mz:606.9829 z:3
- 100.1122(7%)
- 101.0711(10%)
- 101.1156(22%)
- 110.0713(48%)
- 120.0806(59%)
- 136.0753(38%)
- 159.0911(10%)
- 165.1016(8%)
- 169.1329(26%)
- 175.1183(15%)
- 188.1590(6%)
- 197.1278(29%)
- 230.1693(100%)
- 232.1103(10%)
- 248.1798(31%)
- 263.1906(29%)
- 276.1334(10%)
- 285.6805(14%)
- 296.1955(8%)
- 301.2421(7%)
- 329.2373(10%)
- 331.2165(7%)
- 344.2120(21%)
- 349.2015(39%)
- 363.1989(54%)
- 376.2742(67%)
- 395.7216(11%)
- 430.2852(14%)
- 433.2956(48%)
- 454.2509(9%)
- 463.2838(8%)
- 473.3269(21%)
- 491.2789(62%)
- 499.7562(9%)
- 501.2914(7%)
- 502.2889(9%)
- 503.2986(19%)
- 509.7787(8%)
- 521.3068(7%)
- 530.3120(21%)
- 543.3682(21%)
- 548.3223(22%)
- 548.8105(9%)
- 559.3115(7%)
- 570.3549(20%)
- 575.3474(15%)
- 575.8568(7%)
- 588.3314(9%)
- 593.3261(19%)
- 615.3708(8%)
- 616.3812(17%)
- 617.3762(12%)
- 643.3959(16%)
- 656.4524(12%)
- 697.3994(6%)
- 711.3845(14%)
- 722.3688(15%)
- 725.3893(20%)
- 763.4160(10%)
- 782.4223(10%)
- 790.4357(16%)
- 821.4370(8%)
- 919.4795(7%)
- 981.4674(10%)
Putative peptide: (tmt)-NFPHIC(cam)VEC(cam)GK(tmt)
Reliability: near certain
Runners-up: -
Elemental formula: C74[13C]8H129N19[15N]2O21S2
Monoisotopic mass: 1817.9322 Da
Precursor mass error: -2.9 ppm
Intensity explained: 45%
Backbone bonds with an ion: 10 of 10
From protein: Zinc finger X-chromosomal protein (Zfx, P17012)
Residues: 539-549
Taxon: Mus musculus
Measured neutral mass: 1817.927 Da
Assignments:
| m/z | ion |
|---|---|
| 110.0713 | H immonium |
| 120.0806 | F immonium |
| 230.1693 | cleaved tag |
| 344.2120 | b1 |
| 363.1989 | b4++ |
| 376.2742 | y1 |
| 433.2956 | y2 |
| 463.2838 | a2 |
| 491.2789 | b2 |
| 499.7562 | b6++ |
| 588.3314 | b3 |
| 593.3261 | y3 |
| 697.3994 | a4 |
| 722.3688 | y4 |
| 725.3893 | b4 |
| 821.4370 | y5 |
| 981.4674 | y6 |

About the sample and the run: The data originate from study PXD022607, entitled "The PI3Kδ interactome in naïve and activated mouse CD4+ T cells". The biological material was derived from Mus musculus. The sample: material: CD4+ T cell blasts; extract: streptavidin affinity purification; mixed: p110δ-AviTag vs control pull-down, unstimulated vs TCR-stimulated. Protease: trypsin. For these measurements the instrument was Q Exactive Plus and fragmentation was done by HCD.